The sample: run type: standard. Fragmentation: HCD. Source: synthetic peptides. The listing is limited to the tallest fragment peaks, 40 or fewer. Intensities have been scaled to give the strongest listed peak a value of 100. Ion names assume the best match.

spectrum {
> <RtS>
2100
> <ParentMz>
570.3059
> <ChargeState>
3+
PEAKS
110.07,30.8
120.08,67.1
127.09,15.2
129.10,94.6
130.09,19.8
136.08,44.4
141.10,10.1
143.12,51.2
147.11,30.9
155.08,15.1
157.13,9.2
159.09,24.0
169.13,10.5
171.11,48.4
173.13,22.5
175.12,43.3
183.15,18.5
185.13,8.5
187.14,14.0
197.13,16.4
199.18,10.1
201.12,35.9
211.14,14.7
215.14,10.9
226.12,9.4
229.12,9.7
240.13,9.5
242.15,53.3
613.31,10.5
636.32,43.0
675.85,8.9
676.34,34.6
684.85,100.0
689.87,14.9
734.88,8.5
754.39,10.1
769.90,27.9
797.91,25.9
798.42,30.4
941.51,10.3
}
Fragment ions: {"175.12": "y1 +R", "636.32": "y12(2+)", "684.85": "y13(2+) +P", "769.90": "y15(2+) +AV", "171.11": "b2 +AV", "242.15": "b3 +A", "675.85": "y13-18(2+)", "676.34": "y13-17(2+)", "143.12": "a2", "127.09": "int(PG-28)", "155.08": "int(PG)", "169.13": "int(VP-28)", "197.13": "int(VP)", "159.09": "W immonium"}
Peptide matches:
- AVAVPPGRAAGSGWAWR (0.90)
Error: +0.1 ppm
Cleavages seen: 5 of 16
Order not shown by the fragments: A1-V2, P6-W16